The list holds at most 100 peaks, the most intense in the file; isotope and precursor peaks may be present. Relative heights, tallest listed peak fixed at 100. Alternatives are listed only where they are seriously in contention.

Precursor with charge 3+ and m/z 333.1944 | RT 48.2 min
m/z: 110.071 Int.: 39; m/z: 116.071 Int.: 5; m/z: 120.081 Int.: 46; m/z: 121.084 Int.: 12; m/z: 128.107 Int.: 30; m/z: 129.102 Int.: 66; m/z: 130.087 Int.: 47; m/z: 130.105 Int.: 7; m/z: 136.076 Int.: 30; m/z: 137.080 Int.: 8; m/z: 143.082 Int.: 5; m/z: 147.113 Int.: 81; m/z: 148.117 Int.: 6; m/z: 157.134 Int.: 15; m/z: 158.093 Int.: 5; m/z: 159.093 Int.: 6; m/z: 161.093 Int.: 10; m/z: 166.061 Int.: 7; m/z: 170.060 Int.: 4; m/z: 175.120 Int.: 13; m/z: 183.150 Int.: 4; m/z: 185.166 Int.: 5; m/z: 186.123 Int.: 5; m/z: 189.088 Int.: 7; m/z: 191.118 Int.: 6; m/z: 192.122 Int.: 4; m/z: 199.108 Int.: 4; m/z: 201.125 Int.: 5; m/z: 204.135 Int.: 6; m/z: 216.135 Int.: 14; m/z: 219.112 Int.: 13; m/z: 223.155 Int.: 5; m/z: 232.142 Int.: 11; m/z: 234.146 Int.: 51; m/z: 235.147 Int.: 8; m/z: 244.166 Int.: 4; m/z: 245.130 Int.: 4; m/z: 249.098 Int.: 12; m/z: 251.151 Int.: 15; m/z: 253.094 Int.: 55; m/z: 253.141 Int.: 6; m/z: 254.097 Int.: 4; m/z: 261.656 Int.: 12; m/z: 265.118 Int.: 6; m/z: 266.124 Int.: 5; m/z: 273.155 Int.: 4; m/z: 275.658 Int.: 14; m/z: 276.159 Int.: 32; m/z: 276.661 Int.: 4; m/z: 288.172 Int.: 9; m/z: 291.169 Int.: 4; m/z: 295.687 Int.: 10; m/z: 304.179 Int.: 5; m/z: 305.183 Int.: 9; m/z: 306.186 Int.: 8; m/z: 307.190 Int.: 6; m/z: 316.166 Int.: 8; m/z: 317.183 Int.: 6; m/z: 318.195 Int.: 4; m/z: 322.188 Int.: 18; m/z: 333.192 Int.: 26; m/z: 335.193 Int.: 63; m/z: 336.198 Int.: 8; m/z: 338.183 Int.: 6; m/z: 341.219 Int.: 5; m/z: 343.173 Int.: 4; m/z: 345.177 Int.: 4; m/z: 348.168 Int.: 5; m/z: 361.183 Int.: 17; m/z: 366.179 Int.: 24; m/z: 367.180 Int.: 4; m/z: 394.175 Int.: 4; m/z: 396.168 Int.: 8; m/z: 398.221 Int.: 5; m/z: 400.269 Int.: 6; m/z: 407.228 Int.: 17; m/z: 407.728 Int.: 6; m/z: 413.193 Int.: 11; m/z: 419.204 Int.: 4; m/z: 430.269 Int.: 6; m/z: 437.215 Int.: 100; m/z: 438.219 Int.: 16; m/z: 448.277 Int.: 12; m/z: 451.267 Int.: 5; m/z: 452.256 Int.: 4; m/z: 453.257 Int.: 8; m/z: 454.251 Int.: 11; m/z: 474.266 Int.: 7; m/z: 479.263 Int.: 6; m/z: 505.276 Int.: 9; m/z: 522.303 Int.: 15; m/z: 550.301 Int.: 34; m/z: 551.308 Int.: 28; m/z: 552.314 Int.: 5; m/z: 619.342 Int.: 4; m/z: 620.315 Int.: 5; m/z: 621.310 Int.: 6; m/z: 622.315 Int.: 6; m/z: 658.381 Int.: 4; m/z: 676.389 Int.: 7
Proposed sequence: ALHDILTSK - 0.99
Elemental formula: C44H76N12O14; Precursor mass error: +1.0 ppm; Backbone bonds with an ion: 7 of 8; Protein match: Neurochondrin-like protein (A0A8R1WEC6); Position in protein: 244-252; Taxon: Bombyx mori; Order not fixed by the main ion series: A1-L2
Fragment ions:
110.071: H immonium
129.102: y1-H2O
130.087: y1-NH3
130.105: y1-H2O isotope
147.113: y1
148.117: y1 isotope
157.134: a2
159.093: y3-H2O 2+
161.093: int(TS-CO)
189.088: int(TS)
216.135: y2-H2O
219.112: b4 2+
223.155: int(LH-CO)
234.146: y2
235.147: y2 isotope
251.151: int(LH)
253.094: int(HD)
254.097: int(HD) isotope
304.179: b3-H2O
317.183: y3-H2O
322.188: b3
333.192: p 3+
335.193: y3
336.198: y3 isotope
366.179: int(LHD)
367.180: int(LHD) isotope
398.221: y7-H2O 2+
407.228: y7 2+
407.728: y7 2+ isotope
419.204: b4-H2O
430.269: y4-H2O
437.215: b4
438.219: b4 isotope
448.277: y4
479.263: int(LHDI)
522.303: a5
550.301: b5
658.381: y6-H2O
676.389: y6

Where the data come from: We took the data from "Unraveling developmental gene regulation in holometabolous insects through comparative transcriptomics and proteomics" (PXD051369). The sample comes from Bombyx mori. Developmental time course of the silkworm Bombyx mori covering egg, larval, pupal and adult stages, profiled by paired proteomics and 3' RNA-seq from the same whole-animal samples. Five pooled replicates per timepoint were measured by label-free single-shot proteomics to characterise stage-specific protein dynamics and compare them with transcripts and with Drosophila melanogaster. Sample conditions: material: whole animal; time: pupa, day 3 post-pupation; stage: pupa. Digestion: trypsin. Note that the data were acquired on Orbitrap Exploris 480 with HCD fragmentation.